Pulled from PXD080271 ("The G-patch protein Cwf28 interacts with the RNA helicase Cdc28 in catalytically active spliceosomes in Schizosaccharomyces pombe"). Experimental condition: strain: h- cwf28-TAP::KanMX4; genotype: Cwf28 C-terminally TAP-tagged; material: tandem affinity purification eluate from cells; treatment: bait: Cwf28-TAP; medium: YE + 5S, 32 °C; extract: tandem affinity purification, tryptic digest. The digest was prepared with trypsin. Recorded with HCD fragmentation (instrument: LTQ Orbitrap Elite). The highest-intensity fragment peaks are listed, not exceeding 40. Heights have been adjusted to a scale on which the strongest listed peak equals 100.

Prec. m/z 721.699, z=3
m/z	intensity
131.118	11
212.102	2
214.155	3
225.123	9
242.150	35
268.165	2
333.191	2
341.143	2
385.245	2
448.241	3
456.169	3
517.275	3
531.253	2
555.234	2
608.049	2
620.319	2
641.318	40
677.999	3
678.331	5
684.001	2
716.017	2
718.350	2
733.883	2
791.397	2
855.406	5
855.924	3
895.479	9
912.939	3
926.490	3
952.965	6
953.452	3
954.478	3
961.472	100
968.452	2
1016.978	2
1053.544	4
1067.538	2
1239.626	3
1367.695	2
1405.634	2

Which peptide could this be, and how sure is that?
IQPNEDVQSVVVHSNPSWK
Reliability: 0.99
Lower-ranked matches: n/a

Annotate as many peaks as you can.
212.10 -> int. PN | 214.16 -> a2 | 225.12 -> b2-17 | 242.15 -> b2 | 333.19 -> y2 | 341.14 -> int. PNE | 385.25 -> int. SVVV | 456.17 -> int. PNED | 517.28 -> y4 | 620.32 -> y11^2 | 641.32 -> y17^3 | 684.00 -> y18^3 | 716.02 -> precursor-17^3 | 718.35 -> y6 | 733.88 -> y13^2 | 791.40 -> y14^2 | 855.41 -> y7 | 855.92 -> y15^2 | 912.94 -> y16^2 | 952.97 -> y17-17^2 | 954.48 -> y8 | 961.47 -> y17^2 | 1016.98 -> y18-17^2 | 1053.54 -> y9 | 1239.63 -> y11 | 1367.70 -> y12